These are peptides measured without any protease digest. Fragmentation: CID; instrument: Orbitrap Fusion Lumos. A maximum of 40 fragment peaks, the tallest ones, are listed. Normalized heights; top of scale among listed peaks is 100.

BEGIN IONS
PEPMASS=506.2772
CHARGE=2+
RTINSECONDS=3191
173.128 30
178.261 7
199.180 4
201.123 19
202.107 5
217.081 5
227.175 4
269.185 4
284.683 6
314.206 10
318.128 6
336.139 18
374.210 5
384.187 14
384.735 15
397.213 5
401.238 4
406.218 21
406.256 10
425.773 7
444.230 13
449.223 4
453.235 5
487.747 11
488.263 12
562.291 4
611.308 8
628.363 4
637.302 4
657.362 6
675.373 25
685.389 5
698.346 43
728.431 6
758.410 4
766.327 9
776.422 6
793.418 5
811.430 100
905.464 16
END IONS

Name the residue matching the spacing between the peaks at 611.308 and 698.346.
The two peaks differ by 87.038; this matches serine (S), residue mass 87.032.

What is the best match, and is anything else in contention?
SILSNIHEV
ID confidence: 99%

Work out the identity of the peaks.
811.430 = y7; 698.346 = y6; 173.128 = a2; 406.218 = y7²⁺; 201.123 = b2; 384.187 = y3; 314.206 = b3; 611.308 = y5; 793.418 = y7-H2O; 397.213 = y7-H2O²⁺; 374.210 = b7-H2O²⁺; 401.238 = b4; 628.363 = b6
Apparently also in the isolation window: LLM[Oxidation]TSLTES, 2+, precursor 505.76. Ions: 227.175 = b2; 336.139 = y3; 449.223 = y4; 562.291 = b5; 637.302 = y6; 675.373 = b6; 776.422 = b7; 905.464 = b8